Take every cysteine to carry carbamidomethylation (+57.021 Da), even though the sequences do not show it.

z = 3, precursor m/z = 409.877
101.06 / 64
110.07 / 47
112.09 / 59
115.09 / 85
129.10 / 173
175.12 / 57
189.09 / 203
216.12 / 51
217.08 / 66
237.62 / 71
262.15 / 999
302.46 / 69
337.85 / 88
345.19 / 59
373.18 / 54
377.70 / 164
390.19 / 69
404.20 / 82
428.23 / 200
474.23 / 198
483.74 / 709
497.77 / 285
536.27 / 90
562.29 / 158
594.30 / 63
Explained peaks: {"y1 +R": 175.12, "y2 +S": 262.15, "y4 +PD": 474.23, "y4(2+)": 237.62, "y7(2+) +PQR": 428.23, "y8(3+) +R": 337.85, "b2 +SE": 217.08, "b3 +R": 373.18, "b6(2+) +PQR": 377.70, "b8(2+) +PD": 483.74, "y8-17(2+)": 497.77, "y9-17(2+)": 562.29, "a2": 189.09, "a3": 345.19, "p-17(3+)": 404.20, "int. PQRPD": 594.30, "immonium R-17": 112.09}
Candidate: SERPQRPDSR (confident)
Mods: none
Elemental formula: C48H82N20O18
Monoisotopic mass: 1226.6116 Da
Matched intensity: 84%
Order not shown by the fragments: S1-E2, P4-R6, P7-D8

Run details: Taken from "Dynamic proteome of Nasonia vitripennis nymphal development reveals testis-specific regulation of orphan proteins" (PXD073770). Species: Nasonia vitripennis. The proteins underwent trypsin digestion. Instrument | Q Exactive HF.